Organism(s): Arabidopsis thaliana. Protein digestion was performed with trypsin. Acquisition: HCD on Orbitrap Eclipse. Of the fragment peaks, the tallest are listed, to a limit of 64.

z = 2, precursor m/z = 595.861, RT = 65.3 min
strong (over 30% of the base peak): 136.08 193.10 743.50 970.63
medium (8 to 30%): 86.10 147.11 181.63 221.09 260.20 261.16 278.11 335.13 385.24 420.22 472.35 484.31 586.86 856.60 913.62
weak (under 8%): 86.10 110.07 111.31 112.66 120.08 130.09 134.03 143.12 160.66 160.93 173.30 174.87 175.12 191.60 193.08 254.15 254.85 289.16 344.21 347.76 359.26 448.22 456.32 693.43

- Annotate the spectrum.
  Imm-L/I (86.10), y1-NH3 (130.09), Imm-Y (136.08), y1 (147.11), a2 (193.10), b2 (221.09), y2 (260.20), b3 (278.11), b4 (335.13), y3 (359.26), internal IGTL (385.24), a5 (420.22), b5 (448.22), y4 (472.35), prec-H2O 2+ (586.86), y7 (743.50), y8 (856.60), y9 (913.62), y10 (970.63)

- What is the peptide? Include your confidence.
    GYGGIGTLLVIK [99%]

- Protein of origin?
  Uncharacterized protein (AN1_LOCUS6532, A0A654EU67), residues 138 to 149 (other genes whose proteins hold it: 3).

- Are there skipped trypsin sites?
  None.

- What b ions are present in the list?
  b2, b3, b4 and b5.